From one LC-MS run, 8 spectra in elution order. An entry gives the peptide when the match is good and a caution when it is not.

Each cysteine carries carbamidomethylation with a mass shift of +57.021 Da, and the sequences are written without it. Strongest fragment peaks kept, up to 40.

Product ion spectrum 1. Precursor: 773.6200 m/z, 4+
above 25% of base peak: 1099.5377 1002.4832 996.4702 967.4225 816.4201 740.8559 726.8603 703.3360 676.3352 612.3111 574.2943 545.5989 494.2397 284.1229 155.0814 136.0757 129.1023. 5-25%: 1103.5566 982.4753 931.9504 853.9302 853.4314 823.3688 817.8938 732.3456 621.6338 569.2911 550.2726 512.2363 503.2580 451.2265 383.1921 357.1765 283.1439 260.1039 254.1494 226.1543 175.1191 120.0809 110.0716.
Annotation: {"y1": 175.1191, "y4": 503.2580, "y5": 574.2943, "y6": 703.3360, "y7": 816.4201, "y9": 1002.4832, "y10": 1099.5377, "y10^2+": 550.2726, "b11^2+": 612.3111, "b12^2+": 676.3352, "b12^3+": 451.2265, "b13^2+": 740.8559, "b13^3+": 494.2397, "b15^2+": 817.8938, "b15^3+": 545.5989, "b17^2+": 931.9504, "b17^3+": 621.6338, "b18^2+": 996.4702, "b13-NH3^2+": 732.3456, "internal PG": 155.0814, "internal PGV": 254.1494, "internal EPG": 284.1229, "internal EPGV": 383.1921, "internal PGVEE": 512.2363, "immonium H": 110.0716}
Sequences that fit:
#1 RGSTRPLCTGHQEPGVEEPGELEAAQER via the M+1 peak	fairly high, 90%
Formula: C126H204N42O47S
Observed mass: 3090.451 Da (M+1 peak)
Order not shown by the fragments: R1-H11, P14-G15, V16-E17, G20-E21, A25-E27

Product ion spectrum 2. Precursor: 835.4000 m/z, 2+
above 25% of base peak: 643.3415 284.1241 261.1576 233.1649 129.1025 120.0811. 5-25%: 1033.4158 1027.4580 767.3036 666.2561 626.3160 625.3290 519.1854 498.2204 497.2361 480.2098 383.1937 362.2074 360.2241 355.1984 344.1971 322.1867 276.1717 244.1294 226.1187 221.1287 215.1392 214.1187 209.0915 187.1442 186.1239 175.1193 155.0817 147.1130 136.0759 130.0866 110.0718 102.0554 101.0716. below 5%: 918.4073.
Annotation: {"y1": 147.1130, "y3": 360.2241, "y6": 643.3415, "y8": 918.4073, "y9": 1033.4158, "b2": 261.1576, "b3": 362.2074, "b8": 1027.4580, "y1-H2O": 129.1025, "y1-NH3": 130.0866, "y2-NH3": 244.1294, "y6-H2O": 625.3290, "y6-NH3": 626.3160, "b3-H2O": 344.1971, "a2": 233.1649, "internal PG": 155.0817, "internal VN-CO": 186.1239, "internal LT-CO": 187.1442, "internal VN": 214.1187, "internal LT": 215.1392, "internal FK": 276.1717, "internal PGE": 284.1241, "internal PGEV": 383.1937, "internal PGEVN": 497.2361, "internal KDCD": 519.1854, "immonium E": 102.0554, "immonium F": 120.0811}
Sequences that fit:
#1 FLTFKDCDPGEVNK	high, 99%
Formula: C74H112N18O24S
Observed mass: 1668.785 Da
Order not shown by the fragments: F1-L2, F4-K5, C7-D8, P9-E11, V12-N13

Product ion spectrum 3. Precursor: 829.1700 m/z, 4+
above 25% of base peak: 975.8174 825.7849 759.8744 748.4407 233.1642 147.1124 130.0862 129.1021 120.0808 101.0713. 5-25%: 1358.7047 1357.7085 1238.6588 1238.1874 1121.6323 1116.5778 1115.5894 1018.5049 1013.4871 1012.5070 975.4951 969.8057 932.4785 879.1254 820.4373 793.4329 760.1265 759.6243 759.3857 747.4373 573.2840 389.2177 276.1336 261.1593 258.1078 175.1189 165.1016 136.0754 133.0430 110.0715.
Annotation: {"y1": 147.1124, "y9": 1115.5894, "y12": 1357.7085, "y21^3+": 793.4329, "y22^2+": 1238.1874, "y22^3+": 825.7849, "y23^3+": 879.1254, "y24^3+": 932.4785, "y25^3+": 975.4951, "b2": 261.1593, "b3": 389.2177, "b26^3+": 1018.5049, "y1-H2O": 129.1021, "y1-NH3": 130.0862, "a2": 233.1642, "internal QE": 258.1078, "internal FQ": 276.1336, "immonium Q": 101.0713, "immonium H": 110.0715, "immonium F": 120.0808, "immonium C(cam)": 133.0430, "y12 13C": 1358.7047}
Sequences that fit:
#1 LFQECCPHSTDRVVLIGGKPDRVVECIK via the M+1 peak	fairly high, 90%
Formula: C142H234N42O43S3
Observed mass: 3312.651 Da (M+1 peak)
Order not shown by the fragments: L1-F2, H8-I16, G17-K19, P20-C26

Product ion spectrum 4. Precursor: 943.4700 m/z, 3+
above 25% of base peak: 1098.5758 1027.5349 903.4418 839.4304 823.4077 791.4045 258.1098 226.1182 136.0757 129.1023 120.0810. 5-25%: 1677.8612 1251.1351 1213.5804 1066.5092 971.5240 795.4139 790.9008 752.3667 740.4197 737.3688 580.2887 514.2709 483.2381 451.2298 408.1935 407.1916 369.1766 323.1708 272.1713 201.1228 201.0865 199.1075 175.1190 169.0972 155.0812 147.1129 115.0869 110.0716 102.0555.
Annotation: {"y1": 175.1190, "y2": 272.1713, "y10": 1027.5349, "y10^2+": 514.2709, "y11": 1098.5758, "y15^2+": 790.9008, "y16": 1677.8612, "y16^2+": 839.4304, "b2": 201.0865, "b3": 258.1098, "b25-H2O^2+": 1213.5804, "internal GAP": 226.1182, "internal PPQ": 323.1708, "internal PPQQ": 451.2298, "internal PPCK": 483.2381, "internal PPPCK": 580.2887, "immonium E": 102.0555, "immonium F": 120.0810, "y15^2+ 13C": 791.4045}
Sequences that fit:
#1 AEGAPPQQGPFAPPPCKAPGASGCLLPR	fairly high, 90%
Formula: C124H194N36O36S2
Observed mass: 2827.388 Da
Order not shown by the fragments: A1-E2, A4-A12, P14-K17, P19-L26

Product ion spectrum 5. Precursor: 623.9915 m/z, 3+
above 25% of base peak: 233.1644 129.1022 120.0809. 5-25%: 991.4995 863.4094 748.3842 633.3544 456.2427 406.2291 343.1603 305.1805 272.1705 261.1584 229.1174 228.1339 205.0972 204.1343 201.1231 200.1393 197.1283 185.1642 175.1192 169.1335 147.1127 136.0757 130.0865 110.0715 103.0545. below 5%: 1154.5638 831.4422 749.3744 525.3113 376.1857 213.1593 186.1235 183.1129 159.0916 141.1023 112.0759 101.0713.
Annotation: {"y1": 147.1127, "y2": 204.1343, "y3": 305.1805, "y4": 406.2291, "y6": 633.3544, "y7": 748.3842, "y8": 863.4094, "y9": 991.4995, "y10": 1154.5638, "b2": 261.1584, "b3": 376.1857, "y1-H2O": 129.1022, "y1-NH3": 130.0865, "y2-H2O": 186.1235, "a2": 233.1644, "internal IN-CO": 200.1393, "internal LD-CO": 201.1231, "internal IN": 228.1339, "internal LD": 229.1174, "internal DIN": 343.1603, "internal LDIN": 456.2427, "immonium F": 120.0809, "immonium Y": 136.0757}
Sequences that fit:
#1 FLDINLYKDN[+0.9840]NITTGK	fairly high, 95%
Formula: C84H132N20O28
Observed mass: 1868.953 Da
Order not shown by the fragments: F1-L2, I4-L6, N11-I12

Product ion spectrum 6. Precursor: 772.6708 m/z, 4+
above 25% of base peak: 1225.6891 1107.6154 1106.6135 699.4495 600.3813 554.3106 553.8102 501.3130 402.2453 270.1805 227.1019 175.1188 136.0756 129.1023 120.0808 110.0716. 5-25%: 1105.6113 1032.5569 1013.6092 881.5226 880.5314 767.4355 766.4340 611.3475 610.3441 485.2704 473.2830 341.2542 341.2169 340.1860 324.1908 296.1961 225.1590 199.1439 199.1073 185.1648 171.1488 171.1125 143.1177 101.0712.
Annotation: {"y1": 175.1188, "y3": 402.2453, "y4": 501.3130, "y5": 600.3813, "y6": 699.4495, "y10": 1013.6092, "y12": 1225.6891, "b3": 270.1805, "b11-H2O": 1107.6154, "b11-H2O^2+": 554.3106, "a2": 129.1023, "internal GL-CO": 143.1177, "internal GL": 171.1125, "internal VV-CO": 171.1488, "internal VV": 199.1439, "internal GLVA": 341.2169, "immonium Q": 101.0712, "immonium H": 110.0716}
Sequences that fit:
#1 VGLVASQKNDLDAVALMHPDGSAVVVVLNR	fairly high, 90%
Formula: C134H227N39O42S
Observed mass: 3086.654 Da
Order not shown by the fragments: V1-L3, V4-H18, P19-D20, G21-V24, L28-N29

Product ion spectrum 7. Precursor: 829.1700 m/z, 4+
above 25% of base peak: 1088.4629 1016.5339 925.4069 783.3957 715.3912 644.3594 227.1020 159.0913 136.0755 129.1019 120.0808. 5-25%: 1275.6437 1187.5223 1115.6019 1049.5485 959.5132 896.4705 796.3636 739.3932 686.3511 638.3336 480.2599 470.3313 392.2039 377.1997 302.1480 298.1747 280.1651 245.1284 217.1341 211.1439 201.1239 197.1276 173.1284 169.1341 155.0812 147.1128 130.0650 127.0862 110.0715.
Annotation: {"y1": 147.1128, "y3": 377.1997, "y6": 644.3594, "y7": 715.3912, "y9": 959.5132, "y9^2+": 480.2599, "y10": 1016.5339, "y11": 1115.6019, "b7": 796.3636, "b8": 925.4069, "b9": 1088.4629, "b10": 1187.5223, "y1-H2O": 129.1019, "y2-NH3^2+": 130.0650, "internal GP-CO": 127.0862, "internal GP": 155.0812, "internal PV-CO": 169.1341, "internal VT-CO": 173.1284, "internal PV": 197.1276, "internal VT": 201.1239, "internal PF-CO": 217.1341, "internal PF": 245.1284, "internal TPV-H2O": 280.1651, "internal TPV": 298.1747, "internal GPF": 302.1480, "immonium H": 110.0715, "immonium F": 120.0808, "immonium Y": 136.0755, "immonium W": 159.0913}
Sequences that fit:
#1 EALDHMVEYVAQNTPVTWLVGPFAPGITEK via the M+1 peak	medium, 75%
#2 EALDHMVEYVAQN[+0.9840]TPVTWLVGPFAPGITEK	very low, 10%
#3 EALDHMVEYVAQ[+0.9840]NTPVTWLVGPFAPGITEK	very low, 5%
Observed mass: 3312.651 Da (M+1 peak)

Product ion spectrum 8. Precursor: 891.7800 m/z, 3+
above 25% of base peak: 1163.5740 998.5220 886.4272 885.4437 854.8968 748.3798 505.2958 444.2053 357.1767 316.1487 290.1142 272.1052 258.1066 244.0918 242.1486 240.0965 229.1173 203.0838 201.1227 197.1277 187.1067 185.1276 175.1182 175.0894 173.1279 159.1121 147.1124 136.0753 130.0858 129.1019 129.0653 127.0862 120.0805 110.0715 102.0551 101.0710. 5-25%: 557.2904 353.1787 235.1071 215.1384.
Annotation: {"y1": 147.1124, "y5": 505.2958, "y8": 748.3798, "y9": 885.4437, "y10": 998.5220, "b2": 203.0838, "b3": 290.1142, "y1-H2O": 129.1019, "y1-NH3": 130.0858, "b3-H2O": 272.1052, "a2": 175.0894, "internal GAD": 244.0918, "internal SVE": 316.1487, "internal VEQ": 357.1767, "internal SVEQ": 444.2053, "immonium Q": 101.0710, "immonium E": 102.0551, "immonium H": 110.0715}
Sequences that fit:
#1 AMSVEQLTDVLMNEILHGADGTSIK via the M+1 peak	fairly high, 85%
Formula: C113H190N30O40S2
Observed mass: 2672.318 Da (M+1 peak)
Order not shown by the fragments: A1-M2, V4-I15, G18-D20, G21-I24

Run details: Material from Homo sapiens was analysed. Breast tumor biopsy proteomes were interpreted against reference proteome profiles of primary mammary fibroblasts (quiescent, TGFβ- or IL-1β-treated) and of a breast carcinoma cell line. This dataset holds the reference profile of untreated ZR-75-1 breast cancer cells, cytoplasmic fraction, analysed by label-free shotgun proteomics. Digested with trypsin. Fragmentation = HCD.